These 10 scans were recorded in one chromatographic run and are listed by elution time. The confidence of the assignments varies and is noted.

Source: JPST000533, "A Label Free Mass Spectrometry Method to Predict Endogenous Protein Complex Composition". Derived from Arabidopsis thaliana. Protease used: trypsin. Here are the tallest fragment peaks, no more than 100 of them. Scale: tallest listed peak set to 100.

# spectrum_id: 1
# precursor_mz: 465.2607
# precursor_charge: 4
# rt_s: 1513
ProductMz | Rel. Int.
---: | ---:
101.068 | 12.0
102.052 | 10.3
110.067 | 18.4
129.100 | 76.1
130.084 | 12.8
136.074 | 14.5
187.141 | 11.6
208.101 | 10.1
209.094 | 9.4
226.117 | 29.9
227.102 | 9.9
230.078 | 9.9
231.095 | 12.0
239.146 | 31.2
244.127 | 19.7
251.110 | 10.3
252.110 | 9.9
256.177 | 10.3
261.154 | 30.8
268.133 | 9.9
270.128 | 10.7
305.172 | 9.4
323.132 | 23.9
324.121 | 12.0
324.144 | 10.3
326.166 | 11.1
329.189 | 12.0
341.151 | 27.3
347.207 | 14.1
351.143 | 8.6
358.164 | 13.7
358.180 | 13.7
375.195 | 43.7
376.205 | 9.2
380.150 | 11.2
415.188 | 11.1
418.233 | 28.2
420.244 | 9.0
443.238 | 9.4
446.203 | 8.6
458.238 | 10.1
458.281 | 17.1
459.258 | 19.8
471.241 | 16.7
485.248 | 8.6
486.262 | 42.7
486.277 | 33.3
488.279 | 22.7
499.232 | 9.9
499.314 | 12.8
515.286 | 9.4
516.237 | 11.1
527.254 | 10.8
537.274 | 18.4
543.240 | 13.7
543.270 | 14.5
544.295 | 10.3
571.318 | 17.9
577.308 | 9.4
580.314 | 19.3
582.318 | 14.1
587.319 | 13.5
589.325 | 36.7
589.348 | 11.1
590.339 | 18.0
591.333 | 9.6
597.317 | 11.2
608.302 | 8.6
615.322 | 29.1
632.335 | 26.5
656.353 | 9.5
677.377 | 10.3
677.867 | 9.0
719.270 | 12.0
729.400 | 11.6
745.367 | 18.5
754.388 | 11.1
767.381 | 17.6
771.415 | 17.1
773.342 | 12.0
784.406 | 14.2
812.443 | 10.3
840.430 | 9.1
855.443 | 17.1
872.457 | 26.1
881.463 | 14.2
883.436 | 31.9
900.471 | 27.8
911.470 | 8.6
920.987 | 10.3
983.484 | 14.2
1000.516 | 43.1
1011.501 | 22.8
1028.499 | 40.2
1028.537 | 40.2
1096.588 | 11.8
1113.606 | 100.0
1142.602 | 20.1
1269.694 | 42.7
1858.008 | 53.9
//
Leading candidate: no reliable match

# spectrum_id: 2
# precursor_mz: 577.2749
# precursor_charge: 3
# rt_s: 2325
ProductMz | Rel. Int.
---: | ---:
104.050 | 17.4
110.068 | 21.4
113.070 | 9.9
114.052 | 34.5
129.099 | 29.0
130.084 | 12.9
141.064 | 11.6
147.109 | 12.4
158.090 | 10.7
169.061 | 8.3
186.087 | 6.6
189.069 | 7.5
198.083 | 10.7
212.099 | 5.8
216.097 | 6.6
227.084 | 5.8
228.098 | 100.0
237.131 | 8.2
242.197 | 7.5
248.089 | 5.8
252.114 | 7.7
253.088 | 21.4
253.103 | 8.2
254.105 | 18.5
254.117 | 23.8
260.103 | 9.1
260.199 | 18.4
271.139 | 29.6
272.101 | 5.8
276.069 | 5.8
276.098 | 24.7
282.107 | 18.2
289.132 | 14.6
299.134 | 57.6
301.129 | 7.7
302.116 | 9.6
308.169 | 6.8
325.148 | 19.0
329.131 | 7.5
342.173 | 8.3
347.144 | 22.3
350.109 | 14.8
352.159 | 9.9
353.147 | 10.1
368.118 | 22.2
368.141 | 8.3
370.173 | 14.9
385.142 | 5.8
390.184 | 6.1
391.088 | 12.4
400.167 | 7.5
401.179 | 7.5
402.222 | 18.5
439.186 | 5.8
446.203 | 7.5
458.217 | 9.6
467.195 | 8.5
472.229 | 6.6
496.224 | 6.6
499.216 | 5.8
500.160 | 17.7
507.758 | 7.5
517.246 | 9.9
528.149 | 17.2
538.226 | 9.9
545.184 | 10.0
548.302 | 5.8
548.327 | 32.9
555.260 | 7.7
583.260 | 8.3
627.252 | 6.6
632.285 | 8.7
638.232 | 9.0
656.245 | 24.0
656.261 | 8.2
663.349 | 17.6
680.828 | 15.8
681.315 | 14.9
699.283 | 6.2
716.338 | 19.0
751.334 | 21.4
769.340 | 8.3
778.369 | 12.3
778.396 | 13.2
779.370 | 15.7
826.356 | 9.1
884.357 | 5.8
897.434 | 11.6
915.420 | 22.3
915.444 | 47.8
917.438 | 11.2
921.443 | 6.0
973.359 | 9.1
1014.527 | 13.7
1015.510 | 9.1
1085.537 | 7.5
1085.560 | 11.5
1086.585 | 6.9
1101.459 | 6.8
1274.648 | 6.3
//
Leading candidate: [Acetyl]-ANAASGMAVHDDC[Carbamidomethyl]KLK
ID confidence: very strong, 99%
Peak assignments: 104.050 [immonium M], 130.084 [y1-NH3], 216.097 [int ASG], 228.098 [b2], 260.199 [y2], 271.139 [a3], 282.107 [b3-NH3], 299.134 [b3], 308.169 [int AVH], 352.159 [b4-H2O], 353.147 [b4-NH3], 368.118 [int HDD], 370.173 [b4], 439.186 [b5-H2O], 458.217 [y7++], 496.224 [b6-H2O], 507.758 [y8++], 517.246 [int DC[Carbamidomethyl]KL], 528.149 [int HDDC[Carbamidomethyl]], 548.327 [y4], 627.252 [b7-H2O], 663.349 [y5], 680.828 [y12++], 699.283 [b8-NH3], 716.338 [y13++], 778.369 [y6], 897.434 [y7-H2O], 915.444 [y7], 1085.537 [y9]

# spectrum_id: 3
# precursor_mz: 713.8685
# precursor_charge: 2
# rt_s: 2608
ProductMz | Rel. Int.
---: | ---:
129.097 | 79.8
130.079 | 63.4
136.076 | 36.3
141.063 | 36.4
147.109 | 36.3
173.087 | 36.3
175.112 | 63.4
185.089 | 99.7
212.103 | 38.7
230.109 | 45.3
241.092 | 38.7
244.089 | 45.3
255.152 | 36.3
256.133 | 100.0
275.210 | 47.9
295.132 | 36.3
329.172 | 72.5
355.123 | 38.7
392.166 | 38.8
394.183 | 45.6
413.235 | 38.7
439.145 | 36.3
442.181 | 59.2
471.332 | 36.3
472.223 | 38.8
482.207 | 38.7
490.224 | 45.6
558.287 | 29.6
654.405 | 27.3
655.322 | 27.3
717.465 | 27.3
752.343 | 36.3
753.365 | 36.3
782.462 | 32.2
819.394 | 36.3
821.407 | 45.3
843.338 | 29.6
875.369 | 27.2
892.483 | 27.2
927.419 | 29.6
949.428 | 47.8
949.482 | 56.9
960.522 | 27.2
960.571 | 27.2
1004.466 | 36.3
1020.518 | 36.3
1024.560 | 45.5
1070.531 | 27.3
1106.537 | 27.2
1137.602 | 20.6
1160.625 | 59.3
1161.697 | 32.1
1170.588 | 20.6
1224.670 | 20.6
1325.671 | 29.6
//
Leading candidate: not identified

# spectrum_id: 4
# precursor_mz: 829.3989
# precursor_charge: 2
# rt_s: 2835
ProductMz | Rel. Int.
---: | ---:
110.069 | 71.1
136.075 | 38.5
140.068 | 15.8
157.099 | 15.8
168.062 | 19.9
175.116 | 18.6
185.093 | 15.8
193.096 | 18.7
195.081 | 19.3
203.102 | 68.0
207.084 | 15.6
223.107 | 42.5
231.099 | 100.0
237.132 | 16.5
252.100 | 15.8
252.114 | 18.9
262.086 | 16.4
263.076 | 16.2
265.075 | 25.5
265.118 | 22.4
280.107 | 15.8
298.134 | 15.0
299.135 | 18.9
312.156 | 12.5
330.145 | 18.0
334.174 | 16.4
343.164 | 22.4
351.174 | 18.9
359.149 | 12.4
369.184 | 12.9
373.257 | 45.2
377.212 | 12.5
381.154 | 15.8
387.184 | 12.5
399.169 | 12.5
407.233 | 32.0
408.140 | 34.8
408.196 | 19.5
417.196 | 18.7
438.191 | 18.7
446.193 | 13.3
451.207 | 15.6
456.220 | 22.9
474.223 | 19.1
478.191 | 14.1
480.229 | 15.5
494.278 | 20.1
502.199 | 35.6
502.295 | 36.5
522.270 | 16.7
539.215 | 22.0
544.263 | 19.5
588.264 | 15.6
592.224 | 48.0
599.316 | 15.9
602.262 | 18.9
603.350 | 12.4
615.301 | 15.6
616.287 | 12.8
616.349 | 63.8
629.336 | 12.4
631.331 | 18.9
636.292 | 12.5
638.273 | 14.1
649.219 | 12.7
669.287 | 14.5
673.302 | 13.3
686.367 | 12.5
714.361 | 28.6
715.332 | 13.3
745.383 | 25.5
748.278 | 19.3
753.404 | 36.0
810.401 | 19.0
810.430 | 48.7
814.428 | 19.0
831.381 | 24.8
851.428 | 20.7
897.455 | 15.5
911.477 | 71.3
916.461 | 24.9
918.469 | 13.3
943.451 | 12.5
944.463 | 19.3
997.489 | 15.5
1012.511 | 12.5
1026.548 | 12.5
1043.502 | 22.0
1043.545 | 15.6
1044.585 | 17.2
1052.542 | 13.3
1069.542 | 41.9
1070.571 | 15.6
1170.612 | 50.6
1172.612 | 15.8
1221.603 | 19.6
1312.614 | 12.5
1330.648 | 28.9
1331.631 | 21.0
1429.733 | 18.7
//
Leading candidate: no reliable match
A peptide near this m/z would explain some peaks: TEVGYSHGIVHNPSYEDVC[Carbamidomethyl]TGTTGHNEVVR (4+), giving 231.099 [b2], 373.257 [y3], 502.295 [y4], 753.404 [y6], 1012.511 [y9], 1069.542 [y10]

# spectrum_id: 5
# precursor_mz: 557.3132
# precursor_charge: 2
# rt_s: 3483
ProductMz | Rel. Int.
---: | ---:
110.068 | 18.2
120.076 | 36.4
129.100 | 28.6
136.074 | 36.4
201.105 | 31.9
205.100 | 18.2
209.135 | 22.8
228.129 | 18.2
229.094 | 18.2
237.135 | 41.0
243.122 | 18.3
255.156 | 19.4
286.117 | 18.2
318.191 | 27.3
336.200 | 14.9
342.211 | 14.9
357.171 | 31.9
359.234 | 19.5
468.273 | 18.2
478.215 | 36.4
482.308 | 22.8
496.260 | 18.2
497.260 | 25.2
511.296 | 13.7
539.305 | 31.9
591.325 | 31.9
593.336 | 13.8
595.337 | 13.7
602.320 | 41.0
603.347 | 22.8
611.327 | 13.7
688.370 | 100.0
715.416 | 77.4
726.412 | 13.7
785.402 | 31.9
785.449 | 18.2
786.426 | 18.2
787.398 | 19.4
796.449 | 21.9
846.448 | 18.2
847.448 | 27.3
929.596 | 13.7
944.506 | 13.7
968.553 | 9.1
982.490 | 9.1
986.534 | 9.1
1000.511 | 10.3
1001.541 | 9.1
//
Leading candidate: IGPMLNELAR
ID confidence: strong, 90%
Peak assignments: 342.211 [y3-NH3], 359.234 [y3], 602.320 [y5], 715.416 [y6], 846.448 [y7], 982.490 [y9-H2O], 1000.511 [y9]

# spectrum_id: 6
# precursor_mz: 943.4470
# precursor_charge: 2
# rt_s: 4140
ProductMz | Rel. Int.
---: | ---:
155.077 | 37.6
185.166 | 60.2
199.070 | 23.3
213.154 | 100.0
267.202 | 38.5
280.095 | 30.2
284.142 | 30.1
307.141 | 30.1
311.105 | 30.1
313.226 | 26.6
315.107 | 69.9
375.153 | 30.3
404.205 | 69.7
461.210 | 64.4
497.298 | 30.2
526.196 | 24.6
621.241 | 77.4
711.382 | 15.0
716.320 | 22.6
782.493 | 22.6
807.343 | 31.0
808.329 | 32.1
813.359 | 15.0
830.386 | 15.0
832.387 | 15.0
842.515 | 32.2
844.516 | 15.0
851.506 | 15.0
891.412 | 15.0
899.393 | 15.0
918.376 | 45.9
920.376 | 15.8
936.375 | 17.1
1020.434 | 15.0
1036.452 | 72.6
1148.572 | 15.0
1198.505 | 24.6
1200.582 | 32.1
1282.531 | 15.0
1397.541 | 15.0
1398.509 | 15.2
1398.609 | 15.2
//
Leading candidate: LVVLDM[Oxidation]YTQWC[Carbamidomethyl]GPC[Carbamidomethyl]K
ID confidence: weak, 45%
Alternative assignments: IVVLDM[Oxidation]YTQWC[Carbamidomethyl]GPC[Carbamidomethyl]K, weak, 45%
Peak assignments (first sequence): 185.166 [a2], 213.154 [b2], 307.141 [y2], 315.107 [int C[Carbamidomethyl]GP], 461.210 [y4], 621.241 [y5], 807.343 [y6], 918.376 [y7-NH3], 1036.452 [y8], 1282.531 [y10-CH4SO], 1397.541 [y11-CH4SO]

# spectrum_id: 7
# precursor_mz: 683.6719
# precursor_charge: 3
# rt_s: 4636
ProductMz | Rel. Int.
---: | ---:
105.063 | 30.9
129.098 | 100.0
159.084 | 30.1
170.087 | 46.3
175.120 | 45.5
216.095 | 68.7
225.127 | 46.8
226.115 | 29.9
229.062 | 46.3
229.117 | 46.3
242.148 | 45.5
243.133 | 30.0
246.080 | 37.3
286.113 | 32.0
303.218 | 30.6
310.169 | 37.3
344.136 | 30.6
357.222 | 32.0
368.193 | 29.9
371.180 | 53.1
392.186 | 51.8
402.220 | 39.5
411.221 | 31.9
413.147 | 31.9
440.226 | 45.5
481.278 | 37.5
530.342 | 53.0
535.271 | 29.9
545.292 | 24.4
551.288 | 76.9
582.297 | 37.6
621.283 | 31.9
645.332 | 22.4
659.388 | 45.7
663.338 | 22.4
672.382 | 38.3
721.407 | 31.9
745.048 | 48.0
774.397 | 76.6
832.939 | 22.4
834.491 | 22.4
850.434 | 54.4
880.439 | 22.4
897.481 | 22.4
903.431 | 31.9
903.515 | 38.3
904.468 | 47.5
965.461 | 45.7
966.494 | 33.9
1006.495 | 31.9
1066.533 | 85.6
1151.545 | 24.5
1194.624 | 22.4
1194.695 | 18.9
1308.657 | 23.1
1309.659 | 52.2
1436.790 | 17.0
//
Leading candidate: SQIGVGPMQWDEGLAAYAR
ID confidence: strong, 90%
Peak assignments: 175.120 [y1], 216.095 [b2], 242.148 [int GLA], 368.193 [b4-H2O], 392.186 [y3-NH3], 551.288 [y5], 721.407 [y7], 850.434 [y8], 880.439 [b9-H2O], 965.461 [y9], 1151.545 [y10]

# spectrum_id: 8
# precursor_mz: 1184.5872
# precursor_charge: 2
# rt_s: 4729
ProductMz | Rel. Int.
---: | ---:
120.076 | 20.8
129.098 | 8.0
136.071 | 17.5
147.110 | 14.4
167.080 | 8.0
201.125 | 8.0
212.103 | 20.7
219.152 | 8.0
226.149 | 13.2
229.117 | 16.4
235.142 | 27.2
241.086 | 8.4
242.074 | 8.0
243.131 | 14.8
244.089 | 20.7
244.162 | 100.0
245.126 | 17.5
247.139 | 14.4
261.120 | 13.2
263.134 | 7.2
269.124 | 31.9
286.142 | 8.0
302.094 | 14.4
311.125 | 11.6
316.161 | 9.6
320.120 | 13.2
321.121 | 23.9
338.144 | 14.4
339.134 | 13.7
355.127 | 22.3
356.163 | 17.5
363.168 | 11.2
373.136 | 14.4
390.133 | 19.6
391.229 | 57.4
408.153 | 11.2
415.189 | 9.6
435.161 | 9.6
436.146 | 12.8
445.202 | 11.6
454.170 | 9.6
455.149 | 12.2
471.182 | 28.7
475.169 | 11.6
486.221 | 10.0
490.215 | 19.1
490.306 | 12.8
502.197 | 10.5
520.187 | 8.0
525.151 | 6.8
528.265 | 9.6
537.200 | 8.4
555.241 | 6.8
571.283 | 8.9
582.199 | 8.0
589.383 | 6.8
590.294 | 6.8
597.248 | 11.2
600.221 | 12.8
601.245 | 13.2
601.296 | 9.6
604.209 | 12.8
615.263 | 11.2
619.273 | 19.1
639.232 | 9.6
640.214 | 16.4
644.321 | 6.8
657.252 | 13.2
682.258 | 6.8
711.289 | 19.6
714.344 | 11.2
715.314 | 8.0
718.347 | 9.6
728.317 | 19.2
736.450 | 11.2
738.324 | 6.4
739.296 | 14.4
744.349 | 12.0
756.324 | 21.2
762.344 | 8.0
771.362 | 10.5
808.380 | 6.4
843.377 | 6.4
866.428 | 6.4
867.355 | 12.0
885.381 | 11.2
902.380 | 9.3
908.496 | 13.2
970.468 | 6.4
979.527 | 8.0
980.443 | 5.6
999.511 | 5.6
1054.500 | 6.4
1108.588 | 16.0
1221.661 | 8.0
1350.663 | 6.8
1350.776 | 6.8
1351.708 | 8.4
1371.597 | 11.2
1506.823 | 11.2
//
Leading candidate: VYPNGSDEGVEIEAGDFVVFPK
ID confidence: strong, 90%
Peak assignments: 147.110 [y1], 235.142 [a2], 244.162 [y2], 245.126 [b2-H2O], 286.142 [int EGV], 373.136 [int EAGD], 391.229 [y3], 490.306 [y4], 589.383 [y5], 715.314 [b7-H2O], 736.450 [y6], 908.496 [y8], 979.527 [y9], 1108.588 [y10], 1221.661 [y11], 1371.597 [b13-H2O], 1506.823 [y14]

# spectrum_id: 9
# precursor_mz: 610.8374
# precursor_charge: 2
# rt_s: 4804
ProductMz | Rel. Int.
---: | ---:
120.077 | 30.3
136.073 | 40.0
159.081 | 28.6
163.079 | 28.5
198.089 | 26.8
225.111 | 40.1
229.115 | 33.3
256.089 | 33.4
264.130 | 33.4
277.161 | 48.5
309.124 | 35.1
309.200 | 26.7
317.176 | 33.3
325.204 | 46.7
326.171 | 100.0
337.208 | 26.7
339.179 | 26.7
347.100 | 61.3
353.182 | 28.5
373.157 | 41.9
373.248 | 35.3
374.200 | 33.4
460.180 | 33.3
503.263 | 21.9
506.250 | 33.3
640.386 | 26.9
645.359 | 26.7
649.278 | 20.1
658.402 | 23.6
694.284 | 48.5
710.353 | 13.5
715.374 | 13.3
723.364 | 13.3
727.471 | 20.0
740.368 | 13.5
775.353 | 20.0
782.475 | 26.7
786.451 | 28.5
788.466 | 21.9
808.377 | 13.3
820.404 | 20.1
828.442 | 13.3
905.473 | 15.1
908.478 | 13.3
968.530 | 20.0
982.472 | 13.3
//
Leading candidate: unknown

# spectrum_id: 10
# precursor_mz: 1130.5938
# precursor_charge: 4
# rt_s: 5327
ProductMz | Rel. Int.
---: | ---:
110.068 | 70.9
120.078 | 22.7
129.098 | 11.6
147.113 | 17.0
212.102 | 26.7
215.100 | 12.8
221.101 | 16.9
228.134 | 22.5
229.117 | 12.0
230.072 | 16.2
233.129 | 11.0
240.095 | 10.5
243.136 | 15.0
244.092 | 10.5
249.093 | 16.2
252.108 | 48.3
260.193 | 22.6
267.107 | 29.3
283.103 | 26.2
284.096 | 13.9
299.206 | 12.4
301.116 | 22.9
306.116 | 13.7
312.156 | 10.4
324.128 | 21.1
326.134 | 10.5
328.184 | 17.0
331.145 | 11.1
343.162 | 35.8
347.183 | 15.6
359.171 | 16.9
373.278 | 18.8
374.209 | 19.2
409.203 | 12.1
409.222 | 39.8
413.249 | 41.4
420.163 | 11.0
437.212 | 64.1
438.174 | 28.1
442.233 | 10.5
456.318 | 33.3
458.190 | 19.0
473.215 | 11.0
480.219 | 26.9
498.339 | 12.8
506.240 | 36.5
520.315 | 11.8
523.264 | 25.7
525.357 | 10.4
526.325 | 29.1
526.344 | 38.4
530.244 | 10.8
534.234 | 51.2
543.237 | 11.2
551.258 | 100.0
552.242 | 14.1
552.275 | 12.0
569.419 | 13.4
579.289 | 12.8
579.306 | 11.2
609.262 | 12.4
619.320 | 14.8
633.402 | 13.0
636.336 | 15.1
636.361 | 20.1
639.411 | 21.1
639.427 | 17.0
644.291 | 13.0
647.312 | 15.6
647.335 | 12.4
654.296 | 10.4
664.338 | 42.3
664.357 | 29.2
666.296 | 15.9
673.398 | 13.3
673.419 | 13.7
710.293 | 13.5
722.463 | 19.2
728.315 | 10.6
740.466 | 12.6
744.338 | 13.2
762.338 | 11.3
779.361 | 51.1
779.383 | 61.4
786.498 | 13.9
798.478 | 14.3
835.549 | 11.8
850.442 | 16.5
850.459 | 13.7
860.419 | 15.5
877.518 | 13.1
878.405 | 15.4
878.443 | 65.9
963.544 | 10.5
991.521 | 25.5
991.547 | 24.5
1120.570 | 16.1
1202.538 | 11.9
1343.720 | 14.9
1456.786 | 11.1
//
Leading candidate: unassigned